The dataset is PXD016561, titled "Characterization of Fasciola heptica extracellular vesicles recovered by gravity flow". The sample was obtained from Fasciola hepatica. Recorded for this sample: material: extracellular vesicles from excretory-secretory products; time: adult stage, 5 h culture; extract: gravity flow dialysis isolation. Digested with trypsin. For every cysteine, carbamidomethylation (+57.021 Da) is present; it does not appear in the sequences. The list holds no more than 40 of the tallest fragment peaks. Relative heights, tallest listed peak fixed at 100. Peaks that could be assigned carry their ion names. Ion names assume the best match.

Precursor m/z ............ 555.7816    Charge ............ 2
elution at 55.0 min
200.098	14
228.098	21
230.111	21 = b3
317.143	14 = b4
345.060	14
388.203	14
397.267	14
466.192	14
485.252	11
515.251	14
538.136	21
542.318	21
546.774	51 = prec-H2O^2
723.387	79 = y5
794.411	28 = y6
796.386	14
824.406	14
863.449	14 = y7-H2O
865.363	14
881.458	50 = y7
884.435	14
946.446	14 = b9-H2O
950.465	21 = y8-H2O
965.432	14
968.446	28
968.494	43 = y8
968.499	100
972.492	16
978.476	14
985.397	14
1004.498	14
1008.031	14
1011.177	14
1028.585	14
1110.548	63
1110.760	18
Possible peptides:
  AASSAYQWVK	0.90
PTMs: none
Elemental formula: C51H75N13O15
Theoretical neutral mass: 1109.5506 Da
Bonds covered: 4 of 9
From protein: Uncharacterized protein (D915_005536, A0A4E0R575)
Position in protein: 20-29
Protein's organism: Fasciola hepatica
Precursor neutral mass: 1109.549 Da
Stretches of unproven order: Y6-K10